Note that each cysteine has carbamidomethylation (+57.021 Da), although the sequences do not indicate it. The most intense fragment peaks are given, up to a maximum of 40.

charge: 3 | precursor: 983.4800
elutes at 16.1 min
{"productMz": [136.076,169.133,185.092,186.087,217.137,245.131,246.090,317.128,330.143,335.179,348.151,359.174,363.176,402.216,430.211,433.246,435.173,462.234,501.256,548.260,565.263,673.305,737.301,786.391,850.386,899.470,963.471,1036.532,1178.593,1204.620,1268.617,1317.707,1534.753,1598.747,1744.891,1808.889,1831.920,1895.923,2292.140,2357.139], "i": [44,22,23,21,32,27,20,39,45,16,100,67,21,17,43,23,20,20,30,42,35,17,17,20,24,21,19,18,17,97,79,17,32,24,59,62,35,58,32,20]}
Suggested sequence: LMNAYPSYISPIGCLPAHLLGDM(ox)WGR
Match confidence: fairly high
Alternatives: -
Modified residues: oxidation on M23
Chemical formula: C133H202N34O36S3
Theoretical neutral mass: 2947.4183 Da
Mass error: -0.0 ppm
Explained intensity: 70%
Cleavages seen: 10 of 25
Residues whose order the peaks leave open: L1-M2, Y5-I9, P11-I12, G13-L15, P16-H18, G21-R26
Identified fragments: 1204.620 = y11-CH4SO+, 1268.617 = y11+, 359.174 = b3+, 1808.889 = y16+, 1744.891 = y16-CH4SO+, 1895.923 = y17+, 136.076 = immonium Y, 430.211 = b4+, 317.128 = int. MNA, 1831.920 = y17-CH4SO+, 1534.753 = y14-CH4SO+, 217.137 = a2+, 501.256 = y4-CH4SO+, 245.131 = b2+, 850.386 = y7+, 1598.747 = y14+, 185.092 = int. PS, 186.087 = int. NA, 899.470 = y8-CH4SO+, 246.090 = int. MN, 786.391 = y7-CH4SO+, 963.471 = y8+, 1036.532 = y9-CH4SO+, 737.301 = y6+, 402.216 = a4+, 1317.707 = y12-CH4SO+, 673.305 = b6-NH3+

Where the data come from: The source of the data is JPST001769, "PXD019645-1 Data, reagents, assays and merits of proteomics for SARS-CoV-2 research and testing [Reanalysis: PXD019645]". For digestion, trypsin was used. MS used: Orbitrap Fusion Lumos.